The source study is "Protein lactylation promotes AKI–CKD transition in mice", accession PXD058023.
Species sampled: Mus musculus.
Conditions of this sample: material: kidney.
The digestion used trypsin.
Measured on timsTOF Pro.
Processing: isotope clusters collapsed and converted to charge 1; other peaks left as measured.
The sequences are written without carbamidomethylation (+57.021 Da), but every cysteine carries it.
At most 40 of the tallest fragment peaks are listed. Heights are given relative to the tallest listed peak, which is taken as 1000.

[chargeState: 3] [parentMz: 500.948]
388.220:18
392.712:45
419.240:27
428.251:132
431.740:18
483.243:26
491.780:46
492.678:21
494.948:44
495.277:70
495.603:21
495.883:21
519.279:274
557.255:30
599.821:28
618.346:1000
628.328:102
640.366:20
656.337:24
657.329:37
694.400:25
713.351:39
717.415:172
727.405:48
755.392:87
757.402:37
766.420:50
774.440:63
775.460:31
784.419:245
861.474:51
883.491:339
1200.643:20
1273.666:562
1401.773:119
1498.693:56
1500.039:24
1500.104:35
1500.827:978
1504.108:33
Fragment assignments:
618.346: y6+
1500.827: parent+
1273.666: y12+
883.491: b8+
519.279: y5+
784.419: b7+
717.415: y7+
1401.773: y13+
628.328: b12++
495.277: parent-NH3+++
774.440: y8+
861.474: y9+
766.420: b7-H2O+
727.405: b6+
491.780: b9++
392.712: b7++
494.948: parent-H2O+++
757.402: y8-NH3+
557.255: int. PDK[+72.0211]SG
599.821: b11++
640.366: b5+
First choice: VKPDK[+72.0211]SGVVTDGVK
Posterior probability: 0.80
Other candidates: VK[+72.0211]PDKSGVVTDGVK (confidence 0.05); other (confidence 0.15)
The site of the modification is ambiguous.